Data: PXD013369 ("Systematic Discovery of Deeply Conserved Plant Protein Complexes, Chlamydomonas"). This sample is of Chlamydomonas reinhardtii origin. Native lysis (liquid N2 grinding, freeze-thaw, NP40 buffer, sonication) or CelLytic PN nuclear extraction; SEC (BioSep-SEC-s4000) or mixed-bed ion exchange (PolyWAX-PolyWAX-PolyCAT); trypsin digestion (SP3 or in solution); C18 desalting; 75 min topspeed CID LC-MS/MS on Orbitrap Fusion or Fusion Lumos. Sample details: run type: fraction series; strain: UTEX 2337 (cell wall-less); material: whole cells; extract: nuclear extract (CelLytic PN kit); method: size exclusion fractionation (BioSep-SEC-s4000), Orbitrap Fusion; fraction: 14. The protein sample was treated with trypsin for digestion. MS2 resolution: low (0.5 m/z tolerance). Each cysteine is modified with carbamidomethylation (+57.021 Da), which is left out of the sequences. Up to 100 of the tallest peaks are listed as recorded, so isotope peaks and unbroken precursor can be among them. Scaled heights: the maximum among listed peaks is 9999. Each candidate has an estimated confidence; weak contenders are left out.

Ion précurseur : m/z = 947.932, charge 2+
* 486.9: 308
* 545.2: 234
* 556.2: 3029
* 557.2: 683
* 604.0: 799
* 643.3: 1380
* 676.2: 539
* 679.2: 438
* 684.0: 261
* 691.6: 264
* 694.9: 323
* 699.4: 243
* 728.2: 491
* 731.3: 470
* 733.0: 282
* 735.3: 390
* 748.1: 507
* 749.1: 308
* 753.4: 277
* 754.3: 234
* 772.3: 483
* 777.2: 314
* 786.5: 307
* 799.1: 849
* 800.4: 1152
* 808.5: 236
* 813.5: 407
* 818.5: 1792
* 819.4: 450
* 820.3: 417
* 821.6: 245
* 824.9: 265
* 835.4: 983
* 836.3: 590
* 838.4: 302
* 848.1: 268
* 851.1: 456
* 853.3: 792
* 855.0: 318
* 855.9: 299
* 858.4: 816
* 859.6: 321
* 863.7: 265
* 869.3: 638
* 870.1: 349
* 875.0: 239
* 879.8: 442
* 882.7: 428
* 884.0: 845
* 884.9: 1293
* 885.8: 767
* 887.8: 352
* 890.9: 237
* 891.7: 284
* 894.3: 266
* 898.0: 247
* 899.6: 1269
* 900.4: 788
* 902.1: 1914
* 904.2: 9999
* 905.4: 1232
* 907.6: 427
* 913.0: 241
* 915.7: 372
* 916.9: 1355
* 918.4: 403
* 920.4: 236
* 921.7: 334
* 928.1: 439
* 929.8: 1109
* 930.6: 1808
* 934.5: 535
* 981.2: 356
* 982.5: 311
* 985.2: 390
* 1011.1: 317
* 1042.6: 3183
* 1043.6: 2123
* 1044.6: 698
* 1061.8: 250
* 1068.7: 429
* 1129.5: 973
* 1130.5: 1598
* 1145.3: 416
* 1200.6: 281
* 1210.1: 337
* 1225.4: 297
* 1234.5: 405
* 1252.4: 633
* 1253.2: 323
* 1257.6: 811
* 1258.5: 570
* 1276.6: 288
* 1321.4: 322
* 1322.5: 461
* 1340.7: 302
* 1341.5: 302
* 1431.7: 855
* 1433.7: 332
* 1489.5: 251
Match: ASTGM[Oxidation]SSGASPSSGASPGAGVR [high]
Chemical formula: C73H123N25O32S; Theoretical neutral mass: 1893.8487 Da; Share of listed intensity explained: 29%; Backbone bonds with an ion: 9 of 21; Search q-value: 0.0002; Residues whose order the peaks leave open: A1-T3, G4-M5, P11-S12, S13-A15, P17-R22
Peaks accounted for: y6 556.2 | y7 643.3 | y10 858.4 | y12 1042.6 | y13 1129.5 | y14 1200.6 | y15 1257.6 | y17 1431.7 | y19^2 818.5 | b10 853.3 | b15 1252.4 | y9-H2O 753.4 | b10-H2O 835.4 | b15-H2O 1234.5 | b16-H2O 1321.4 | y6 13C 557.2 | y10 13C 859.6 | y12 13C 1043.6 | b15 13C 1253.2 | y15 13C 1258.5